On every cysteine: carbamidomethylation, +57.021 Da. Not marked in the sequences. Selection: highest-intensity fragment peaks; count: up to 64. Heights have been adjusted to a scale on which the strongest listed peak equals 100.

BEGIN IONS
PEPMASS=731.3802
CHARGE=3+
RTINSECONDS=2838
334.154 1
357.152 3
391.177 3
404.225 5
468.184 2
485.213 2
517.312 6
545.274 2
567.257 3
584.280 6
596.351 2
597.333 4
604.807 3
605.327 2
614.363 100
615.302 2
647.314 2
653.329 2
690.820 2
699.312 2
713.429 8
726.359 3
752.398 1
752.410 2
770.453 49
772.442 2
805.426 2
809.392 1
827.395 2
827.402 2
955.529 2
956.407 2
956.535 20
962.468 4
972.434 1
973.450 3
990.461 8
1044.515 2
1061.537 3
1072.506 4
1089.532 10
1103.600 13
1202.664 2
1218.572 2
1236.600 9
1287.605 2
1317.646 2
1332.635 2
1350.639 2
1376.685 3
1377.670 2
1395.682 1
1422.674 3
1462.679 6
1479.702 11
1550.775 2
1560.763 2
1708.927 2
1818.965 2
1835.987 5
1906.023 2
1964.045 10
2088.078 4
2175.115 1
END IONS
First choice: NNGAQVN(deam)KYVFWGVPITQR (0.98)
Chemical formula: C100H150N28O28; Calculated monoisotopic mass: 2191.1174 Da; Mass error: +0.6 ppm; Bond coverage: 14 of 18; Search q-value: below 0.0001; Precursor neutral mass: 2191.119 Da
Interpreted peaks:
internal FW	334.154
b4	357.152
internal FWG	391.177
y3	404.225
b5-NH3	468.184
b5	485.213
y4	517.312
b10^2+	545.274
b6-NH3	567.257
b6	584.280
y5-H2O	596.351
y5-NH3	597.333
y5	614.363
b7	699.312
y6	713.429
y7	770.453
b8-H2O	809.392
b8	827.402
y8	956.535
a9	962.468
b9-NH3	973.450
b9	990.461
a10	1061.537
b10-NH3	1072.506
b10	1089.532
y9	1103.600
y10	1202.664
b11	1236.600
b12	1422.674
b13-NH3	1462.679
b13	1479.702
b14-H2O	1560.763
y15-NH3	1818.965
y15	1835.987
y17	1964.045

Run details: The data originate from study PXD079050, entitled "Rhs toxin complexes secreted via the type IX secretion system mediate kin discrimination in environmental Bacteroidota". Derived from Chryseobacterium nematophagum. The digest was prepared with trypsin. The instrument used was timsTOF HT.